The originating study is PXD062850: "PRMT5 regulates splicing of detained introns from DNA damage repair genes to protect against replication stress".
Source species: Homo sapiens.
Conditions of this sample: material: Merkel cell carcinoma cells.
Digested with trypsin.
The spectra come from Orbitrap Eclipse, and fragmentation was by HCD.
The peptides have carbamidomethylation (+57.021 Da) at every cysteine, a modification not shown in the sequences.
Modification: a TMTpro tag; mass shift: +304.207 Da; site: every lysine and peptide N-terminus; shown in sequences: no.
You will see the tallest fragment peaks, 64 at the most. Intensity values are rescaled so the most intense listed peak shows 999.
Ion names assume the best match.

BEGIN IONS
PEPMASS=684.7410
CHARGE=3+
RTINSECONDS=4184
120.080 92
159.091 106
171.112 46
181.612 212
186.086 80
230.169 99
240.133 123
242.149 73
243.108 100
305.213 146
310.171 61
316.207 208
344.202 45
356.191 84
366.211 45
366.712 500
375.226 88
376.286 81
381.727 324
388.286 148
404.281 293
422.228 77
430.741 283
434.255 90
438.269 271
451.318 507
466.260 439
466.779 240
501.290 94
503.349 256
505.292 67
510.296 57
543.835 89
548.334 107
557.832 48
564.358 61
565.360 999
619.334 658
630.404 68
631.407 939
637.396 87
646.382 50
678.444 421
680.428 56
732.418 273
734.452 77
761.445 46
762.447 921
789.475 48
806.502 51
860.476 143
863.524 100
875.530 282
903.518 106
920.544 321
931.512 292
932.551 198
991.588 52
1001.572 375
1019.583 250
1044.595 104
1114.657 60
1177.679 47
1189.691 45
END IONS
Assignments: 451.32 (y1 +K), 565.36 (y2 +N), 678.44 (y3 +I), 806.50 (y4 +Q), 863.52 (y5 +G), 920.54 (y6 +G), 1177.68 (y9 +GSL), 404.28 (b1 +V), 503.35 (b2 +V), 631.41 (b3 +Q), 762.45 (b4 +M), 875.53 (b5 +L), 932.55 (b6 +G), 1019.58 (b7 +S), 1189.69 (b9 +LG), 548.33 (y2-NH3), 789.48 (y4-NH3), 903.52 (y6-NH3), 1001.57 (b7-H2O), 1114.66 (b8-H2O), 376.29 (a1), 734.45 (a4), 991.59 (a7), 171.11 (internal LG), 186.09 (internal GQ), 242.15 (internal QI), 243.11 (internal GGQ), 356.19 (internal QIN), 305.21 (whole tag)
Putative IDs:
* VVQMLGSLGGQINK (99%)
Formula: C78[13C]14H160N20[15N]4O25S; Calculated mass: 2051.2058 Da; Mass error: -2.3 ppm; Matched intensity: 56%; Bond coverage: 13 of 13; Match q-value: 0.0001; Source protein: DNA-dependent protein kinase catalytic subunit (PRKDC, P78527); Residues: 855-868; Organism: Homo sapiens; Observed mass: 2051.201 Da; Residues the ladder does not order: none